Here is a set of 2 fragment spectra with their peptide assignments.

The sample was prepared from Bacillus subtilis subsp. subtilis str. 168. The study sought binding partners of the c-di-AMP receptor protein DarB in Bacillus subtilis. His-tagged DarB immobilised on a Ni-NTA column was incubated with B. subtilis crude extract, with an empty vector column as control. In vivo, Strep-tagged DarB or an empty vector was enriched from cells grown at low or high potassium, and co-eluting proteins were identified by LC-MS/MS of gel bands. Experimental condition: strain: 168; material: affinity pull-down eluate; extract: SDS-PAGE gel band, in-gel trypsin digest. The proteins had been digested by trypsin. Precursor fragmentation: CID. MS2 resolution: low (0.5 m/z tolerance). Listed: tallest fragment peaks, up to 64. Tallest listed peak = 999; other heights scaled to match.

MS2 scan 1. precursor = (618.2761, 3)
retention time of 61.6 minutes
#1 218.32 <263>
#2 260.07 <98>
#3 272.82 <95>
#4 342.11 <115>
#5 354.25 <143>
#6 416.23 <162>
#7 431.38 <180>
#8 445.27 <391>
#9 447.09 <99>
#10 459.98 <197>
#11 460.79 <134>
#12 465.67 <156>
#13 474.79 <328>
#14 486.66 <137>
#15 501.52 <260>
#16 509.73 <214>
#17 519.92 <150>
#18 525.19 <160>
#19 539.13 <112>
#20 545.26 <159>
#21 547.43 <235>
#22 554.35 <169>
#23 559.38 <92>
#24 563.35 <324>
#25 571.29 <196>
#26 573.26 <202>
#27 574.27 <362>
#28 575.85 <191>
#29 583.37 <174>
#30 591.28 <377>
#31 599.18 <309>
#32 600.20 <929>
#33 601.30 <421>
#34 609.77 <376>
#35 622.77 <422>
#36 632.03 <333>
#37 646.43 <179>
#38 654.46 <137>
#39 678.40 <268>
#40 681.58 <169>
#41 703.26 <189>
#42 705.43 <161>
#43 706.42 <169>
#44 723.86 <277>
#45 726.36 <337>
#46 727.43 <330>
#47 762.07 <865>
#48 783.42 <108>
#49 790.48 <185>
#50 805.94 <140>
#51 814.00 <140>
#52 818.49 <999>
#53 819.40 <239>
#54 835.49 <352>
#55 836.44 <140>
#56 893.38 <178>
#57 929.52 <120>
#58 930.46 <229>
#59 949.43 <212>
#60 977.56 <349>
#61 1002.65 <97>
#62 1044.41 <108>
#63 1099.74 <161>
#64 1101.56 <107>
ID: ENYAIDEAEN(deam)GDEAIAK
Match probability: 95%
Chemical formula: C77H117N19O34; Error: +2.9 ppm; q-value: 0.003; Protein: Transcriptional regulatory protein ResD (resD, P35163); Taxon: Bacillus subtilis; Neutral mass: 1851.806 Da
Peaks accounted for:
  218.32 y2
  574.27 y11^2
  575.85 b10^2
  591.28 b5
  632.03 y12^2
  646.43 y6
  706.42 b6
  723.86 y14^2
  726.36 b13^2
  762.07 b14^2
  818.49 y8 or b15^2
  835.49 b7
  836.44 b7 iso1

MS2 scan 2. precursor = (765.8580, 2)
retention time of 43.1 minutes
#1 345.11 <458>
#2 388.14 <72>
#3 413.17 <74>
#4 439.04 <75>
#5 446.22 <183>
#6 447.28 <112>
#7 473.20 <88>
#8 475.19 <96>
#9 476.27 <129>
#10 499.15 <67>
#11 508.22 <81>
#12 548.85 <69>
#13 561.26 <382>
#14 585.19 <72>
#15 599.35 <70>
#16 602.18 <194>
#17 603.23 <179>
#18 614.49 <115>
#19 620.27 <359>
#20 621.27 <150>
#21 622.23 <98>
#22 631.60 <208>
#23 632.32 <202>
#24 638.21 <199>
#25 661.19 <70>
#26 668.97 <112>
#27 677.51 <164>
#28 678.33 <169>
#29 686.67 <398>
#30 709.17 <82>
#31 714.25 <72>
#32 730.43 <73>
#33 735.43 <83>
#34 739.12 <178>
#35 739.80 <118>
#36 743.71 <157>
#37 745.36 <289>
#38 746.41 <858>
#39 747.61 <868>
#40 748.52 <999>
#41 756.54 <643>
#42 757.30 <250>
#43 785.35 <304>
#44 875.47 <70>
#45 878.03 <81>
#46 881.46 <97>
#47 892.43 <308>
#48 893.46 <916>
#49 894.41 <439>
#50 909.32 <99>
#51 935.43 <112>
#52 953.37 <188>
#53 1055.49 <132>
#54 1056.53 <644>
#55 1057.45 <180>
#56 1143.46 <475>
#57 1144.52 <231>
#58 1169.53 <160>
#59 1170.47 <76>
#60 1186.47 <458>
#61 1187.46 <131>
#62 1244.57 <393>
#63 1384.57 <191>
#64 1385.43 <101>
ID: ASQTSYFNAN(deam)TPTK
Match probability: 95%
Chemical formula: C66H99N17O25; Error: +1.1 ppm; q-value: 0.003; Protein: Transcriptional regulatory protein ResD (resD, P35163); Taxon: Bacillus subtilis; Neutral mass: 1529.701 Da
Peaks accounted for:
  345.11 y3
  388.14 b4
  446.22 y4
  475.19 b5
  561.26 y5
  620.27 b6-H2O
  632.32 y6
  638.21 b6
  686.67 y12^2
  730.43 y13^2
  746.41 y7
  756.54 prec-H2O^2
  785.35 b7
  875.47 y8-H2O
  893.46 y8
  894.41 y8 iso1
  953.37 b9-NH3
  1056.53 y9
  1057.45 y9 iso1
  1143.46 y10
  1144.52 y10 iso1
  1169.53 b11-NH3
  1170.47 b11-NH3 iso1
  1186.47 b11
  1187.46 b11 iso1
  1244.57 y11
  1384.57 b13
  1385.43 b13 iso1